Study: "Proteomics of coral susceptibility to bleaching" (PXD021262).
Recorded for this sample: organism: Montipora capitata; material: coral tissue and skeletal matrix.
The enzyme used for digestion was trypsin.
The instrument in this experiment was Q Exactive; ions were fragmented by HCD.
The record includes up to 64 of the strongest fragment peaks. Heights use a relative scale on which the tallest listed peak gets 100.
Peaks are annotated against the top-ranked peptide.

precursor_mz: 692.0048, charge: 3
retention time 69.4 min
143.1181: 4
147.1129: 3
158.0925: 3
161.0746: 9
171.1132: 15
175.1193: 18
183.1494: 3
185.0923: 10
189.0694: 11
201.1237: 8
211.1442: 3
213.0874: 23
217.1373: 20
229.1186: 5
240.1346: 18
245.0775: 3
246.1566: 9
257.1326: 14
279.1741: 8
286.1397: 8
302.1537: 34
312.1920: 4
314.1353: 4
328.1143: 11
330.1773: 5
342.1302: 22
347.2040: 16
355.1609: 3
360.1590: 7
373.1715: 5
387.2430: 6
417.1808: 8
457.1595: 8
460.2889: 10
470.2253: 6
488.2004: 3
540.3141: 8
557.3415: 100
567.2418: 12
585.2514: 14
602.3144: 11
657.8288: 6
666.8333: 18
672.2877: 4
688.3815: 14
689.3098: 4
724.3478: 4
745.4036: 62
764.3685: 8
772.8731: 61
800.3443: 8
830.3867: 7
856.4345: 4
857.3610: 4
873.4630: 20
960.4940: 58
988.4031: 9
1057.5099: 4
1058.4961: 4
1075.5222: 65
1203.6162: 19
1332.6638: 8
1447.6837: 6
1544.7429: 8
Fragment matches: 143.1181 [a2], 158.0925 [y1-NH3], 161.0746 [internal GM-CO], 171.1132 [b2], 175.1193 [y1], 183.1494 [internal PL-CO], 185.0923 [internal DP-CO], 189.0694 [internal GM], 201.1237 [internal ID-CO], 211.1442 [internal PL], 213.0874 [internal DP], 229.1186 [internal ID], 245.0775 [internal DE], 246.1566 [y2], 279.1741 [y5²⁺], 302.1537 [b3], 312.1920 [internal PLT], 328.1143 [internal DPD], 330.1773 [y3-NH3], 342.1302 [internal PDE], 347.2040 [y3], 355.1609 [internal DEK-H2O], 360.1590 [internal MID], 373.1715 [internal DEK], 417.1808 [internal GMID], 457.1595 [internal DPDE], 460.2889 [y4], 470.2253 [internal PDEK], 488.2004 [internal DEKD], 540.3141 [y5-NH3], 557.3415 [y5], 585.2514 [internal PDEKD], 602.3144 [y11²⁺], 657.8288 [y12-H2O²⁺], 666.8333 [y12²⁺], 724.3478 [y13²⁺], 772.8731 [y14²⁺], 830.3867 [y15²⁺], 960.4940 [y9], 1057.5099 [y10-H2O], 1058.4961 [y10-NH3], 1075.5222 [y10], 1203.6162 [y11], 1332.6638 [y12], 1447.6837 [y13], 1544.7429 [y14]
Assignment: LGMIDPDEKDAQGM[Oxidation]PLTAR
Certainty: secure, 99%
Modified residues: oxidation on M14
Calculated mass: 2072.9871 Da
Mass error: +2.6 ppm
Cleavages seen: 14 of 18
Measured neutral mass: 2072.993 Da